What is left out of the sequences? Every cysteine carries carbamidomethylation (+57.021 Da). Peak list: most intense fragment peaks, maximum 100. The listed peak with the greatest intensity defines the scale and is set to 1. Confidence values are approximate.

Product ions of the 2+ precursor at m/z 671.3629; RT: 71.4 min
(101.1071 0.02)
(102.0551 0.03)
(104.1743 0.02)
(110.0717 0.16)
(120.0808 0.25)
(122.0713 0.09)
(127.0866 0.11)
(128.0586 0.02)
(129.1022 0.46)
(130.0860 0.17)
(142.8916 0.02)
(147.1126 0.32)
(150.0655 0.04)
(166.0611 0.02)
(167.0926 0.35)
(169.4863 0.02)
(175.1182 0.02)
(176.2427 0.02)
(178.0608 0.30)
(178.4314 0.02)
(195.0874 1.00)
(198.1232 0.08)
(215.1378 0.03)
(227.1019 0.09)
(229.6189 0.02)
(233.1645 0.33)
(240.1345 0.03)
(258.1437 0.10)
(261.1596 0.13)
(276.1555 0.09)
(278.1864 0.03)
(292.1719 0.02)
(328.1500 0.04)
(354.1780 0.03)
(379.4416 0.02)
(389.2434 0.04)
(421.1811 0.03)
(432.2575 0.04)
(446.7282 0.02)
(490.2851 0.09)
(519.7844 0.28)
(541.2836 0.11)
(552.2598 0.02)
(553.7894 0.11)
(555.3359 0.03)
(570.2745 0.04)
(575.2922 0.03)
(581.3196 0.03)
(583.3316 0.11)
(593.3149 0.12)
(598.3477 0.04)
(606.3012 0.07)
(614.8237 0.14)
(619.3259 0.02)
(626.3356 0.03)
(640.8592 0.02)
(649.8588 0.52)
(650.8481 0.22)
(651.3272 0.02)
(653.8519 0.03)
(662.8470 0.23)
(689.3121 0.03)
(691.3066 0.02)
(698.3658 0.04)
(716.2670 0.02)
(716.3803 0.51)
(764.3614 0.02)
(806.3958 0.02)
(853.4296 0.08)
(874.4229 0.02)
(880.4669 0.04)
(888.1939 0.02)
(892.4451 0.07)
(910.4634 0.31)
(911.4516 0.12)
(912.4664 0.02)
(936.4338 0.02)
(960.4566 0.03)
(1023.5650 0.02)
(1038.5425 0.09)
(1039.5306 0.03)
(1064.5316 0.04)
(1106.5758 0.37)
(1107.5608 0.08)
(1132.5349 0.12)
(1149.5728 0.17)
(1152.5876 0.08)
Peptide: (+43.01)-LFKGHPETLEK
Confidence in the match: 0.98
PTMs: carbamylation on the N-terminus
Formula: C61H96N16O18
Calculated mass: 1340.7089 Da
Mass error: +1.8 ppm
Matched intensity: 40%
Bonds covered: 10 of 10
Source protein: Myoglobin (MB, P02144)
Residues: 33-43
Order not shown by the fragments: none
Ion assignments:
* 101.1071 = imm. K
* 102.0551 = imm. E
* 110.0717 = imm. H
* 120.0808 = imm. F
* 129.1022 = a1
* 130.0860 = y1-NH3
* 147.1126 = y1
* 258.1437 = y2-H2O
* 276.1555 = y2
* 328.1500 = internal PET
* 389.2434 = y3
* 421.1811 = internal GHPE
* 432.2575 = b3
* 446.7282 = y8-H2O(2+)
* 490.2851 = y4
* 519.7844 = y9(2+)
* 570.2745 = internal PETLE
* 593.3149 = y10(2+)
* 598.3477 = a5
* 619.3259 = y5
* 626.3356 = b5
* 662.8470 = prec-NH3(2+)
* 698.3658 = y6-H2O
* 716.3803 = y6
* 853.4296 = y7
* 892.4451 = y8-H2O
* 910.4634 = y8
* 1038.5425 = y9

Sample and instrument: In terms of species, the sample is from Homo sapiens. Conditions of this sample: strain: LoVo. The digesting enzyme was trypsin. Fragmentation = HCD.